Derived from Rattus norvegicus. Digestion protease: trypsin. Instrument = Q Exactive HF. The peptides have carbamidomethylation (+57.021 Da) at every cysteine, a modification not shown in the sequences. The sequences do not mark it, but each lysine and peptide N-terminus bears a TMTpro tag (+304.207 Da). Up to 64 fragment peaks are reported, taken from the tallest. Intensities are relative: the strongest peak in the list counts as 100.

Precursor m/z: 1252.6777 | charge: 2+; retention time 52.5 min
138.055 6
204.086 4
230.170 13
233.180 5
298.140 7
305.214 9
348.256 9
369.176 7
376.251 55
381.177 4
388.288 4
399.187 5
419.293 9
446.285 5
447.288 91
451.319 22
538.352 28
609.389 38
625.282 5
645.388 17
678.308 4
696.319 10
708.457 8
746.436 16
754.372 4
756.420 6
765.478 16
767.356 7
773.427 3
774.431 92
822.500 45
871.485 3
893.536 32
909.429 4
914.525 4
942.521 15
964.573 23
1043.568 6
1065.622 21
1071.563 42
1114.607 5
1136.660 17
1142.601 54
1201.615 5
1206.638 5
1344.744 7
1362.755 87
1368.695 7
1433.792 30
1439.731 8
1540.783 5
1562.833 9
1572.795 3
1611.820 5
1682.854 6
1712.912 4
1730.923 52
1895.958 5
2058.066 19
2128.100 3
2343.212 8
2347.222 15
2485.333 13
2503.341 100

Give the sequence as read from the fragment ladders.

The precursor ion (m/z 1252.6777, charge 2+) has a neutral mass of 2503.341 Da.

y ladder as read from the C-terminus, with water plus a proton (19.018) as the base:
y1 451.319: +432.301 = K(+304.21)
y2 538.352: +87.033 = S
y3 609.389: +71.037 = A
y4 708.457: +99.068 = V
y5 765.478: +57.021 = G
y6 822.500: +57.022 = G
y7 893.536: +71.036 = A
y8 964.573: +71.037 = A
y9 1065.622: +101.049 = T
y10 1136.660: +71.038 = A
y12 1362.755: +226.095 = a gap (could be E + P, in either order)
y13 1433.792: +71.037 = A
y14 1562.833: +129.041 = E
y16 1730.923: +168.090 = a gap (could be A + P, in either order)
y(n) 2058.066: +327.143 = a gap that this step does not resolve
Gap between the last y ion and the whole peptide (MH+): 446.28 = perhaps A + A, after taking off the terminal +304.21

For the b series, read from the N-terminus and start from a proton (1.007):
b1 376.251: +375.244 = A with the terminal +304.21
b2 447.288: +71.037 = A
b4 645.388: +198.100 = a gap (could be P + T, in either order)
b5 774.431: +129.043 = E
b6 871.485: +97.054 = P
b7 942.521: +71.036 = A
b8 1071.563: +129.042 = E
b9 1142.601: +71.038 = A
b11 1368.695: +226.094 = a gap (could be E + P, in either order)
b12 1439.731: +71.036 = A
b13 1540.783: +101.052 = T
b14 1611.820: +71.037 = A
b15 1682.854: +71.034 = A
b(n) 1895.958: +213.104 = a gap (could be G + R, or N + V, in either order)
Final b -> MH+ less water: 590.38 = a gap that this step does not resolve

What the steps support is AA[198.100 Da]EPAEA[226.094 Da]ATAAGGVASK; they leave the rest open.

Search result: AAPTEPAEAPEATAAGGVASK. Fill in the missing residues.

198.100 Da is PT, whose residues add up to 198.100.
226.094 Da is PE, whose residues add up to 226.095.
Calculated mass 2503.342 Da; observed 2503.341 Da.

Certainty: 99%
Annotated peaks:
- 451.319: y1
- 538.352: y2
- 609.389: y3
- 708.457: y4
- 765.478: y5
- 822.500: y6
- 893.536: y7
- 964.573: y8
- 1065.622: y9
- 1136.660: y10
- 1362.755: y12
- 1433.792: y13
- 1562.833: y14
- 1730.923: y16
- 2058.066: y19
- 376.251: b1
- 447.288: b2
- 645.388: b4
- 774.431: b5
- 871.485: b6
- 942.521: b7
- 1071.563: b8
- 1142.601: b9
- 1368.695: b11
- 1439.731: b12
- 1540.783: b13
- 1611.820: b14
- 1682.854: b15
- 1895.958: b18
- 1344.744: y12-H2O
- 1712.912: y16-H2O
- 756.420: b5-H2O
- 348.256: a1
- 419.293: a2
- 746.436: a5
- 914.525: a7
- 1043.568: a8
- 1114.607: a9
- 298.140: int(EPA)
- 369.176: int(PAEA)
- 399.187: int(APTE)
- 625.282: int(PTEPAE)
- 305.214: tag ion